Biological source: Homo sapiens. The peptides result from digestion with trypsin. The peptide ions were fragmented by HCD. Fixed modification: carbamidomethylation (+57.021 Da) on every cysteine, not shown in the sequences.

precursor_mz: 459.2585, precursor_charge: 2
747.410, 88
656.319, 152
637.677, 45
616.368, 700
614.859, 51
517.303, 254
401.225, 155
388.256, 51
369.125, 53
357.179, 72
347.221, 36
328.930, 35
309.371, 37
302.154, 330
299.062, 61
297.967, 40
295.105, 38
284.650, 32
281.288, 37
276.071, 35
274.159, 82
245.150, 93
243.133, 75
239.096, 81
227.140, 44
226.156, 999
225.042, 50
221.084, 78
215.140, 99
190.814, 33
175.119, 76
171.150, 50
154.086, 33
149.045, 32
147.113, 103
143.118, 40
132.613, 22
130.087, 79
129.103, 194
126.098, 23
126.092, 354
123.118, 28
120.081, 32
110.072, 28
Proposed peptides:
1) (ac)-KMVEQLK (prob. 0.65)
2) K(ac)MVEQLK (prob. 0.25)
Protein: Guanine nucleotide-binding protein G(I)/G(S)/G(O) subunit gamma-3 (GNG3, P63215)
Protein positions: 18-24
Species: Homo sapiens
Neutral mass: 916.502 Da
What each peak is (first sequence):
  129.10 y1-H2O
  130.09 y1-NH3
  143.12 a1
  147.11 y1
  274.16 a2
  302.15 b2
  357.18 internal VEQ
  388.26 y3
  401.23 b3
  517.30 y4
  616.37 y5
  747.41 y6